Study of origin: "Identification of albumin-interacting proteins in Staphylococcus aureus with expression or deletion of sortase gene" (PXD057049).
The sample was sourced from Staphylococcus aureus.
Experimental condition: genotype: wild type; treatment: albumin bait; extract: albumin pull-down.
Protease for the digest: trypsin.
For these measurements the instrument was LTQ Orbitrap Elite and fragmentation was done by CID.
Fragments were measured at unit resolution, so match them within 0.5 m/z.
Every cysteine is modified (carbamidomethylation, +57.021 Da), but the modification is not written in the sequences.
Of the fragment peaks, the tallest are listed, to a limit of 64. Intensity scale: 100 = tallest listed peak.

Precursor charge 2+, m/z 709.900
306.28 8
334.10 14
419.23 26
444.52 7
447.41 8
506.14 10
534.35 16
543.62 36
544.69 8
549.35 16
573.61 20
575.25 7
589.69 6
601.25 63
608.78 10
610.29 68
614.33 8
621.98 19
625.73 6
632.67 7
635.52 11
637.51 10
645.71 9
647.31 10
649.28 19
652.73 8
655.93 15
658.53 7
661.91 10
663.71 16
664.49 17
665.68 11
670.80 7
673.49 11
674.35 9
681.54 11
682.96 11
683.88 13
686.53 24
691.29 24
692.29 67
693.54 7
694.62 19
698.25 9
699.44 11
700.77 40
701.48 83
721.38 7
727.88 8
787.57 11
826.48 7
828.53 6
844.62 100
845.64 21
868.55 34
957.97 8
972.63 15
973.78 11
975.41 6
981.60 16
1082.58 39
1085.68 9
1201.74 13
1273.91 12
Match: MSDLKGTLELLAK (almost certain, 99%)
Elemental formula: C62H111N15O20S
Theoretical neutral mass: 1417.7851 Da
Explained intensity: 37%
Bond coverage: 7 of 12
Neutral mass: 1417.785 Da
Order not fixed by the main ion series: M1-D3, L8-E9, A12-K13
Fragment matches: 444.52 y4, 686.53 y6, 787.57 y7, 844.62 y8, 972.63 y9, 1085.68 y10, 543.62 y10++, 334.10 b3, 447.41 b4, 575.25 b5, 975.41 b9, 1201.74 b11, 826.48 y8-H2O, 614.33 b6-H2O, 828.53 b8-H2O, 306.28 a3, 419.23 a4, 601.25 y11++ or b11++, 700.77 parent-H2O++, 845.64 y8 iso1, 973.78 y9 iso1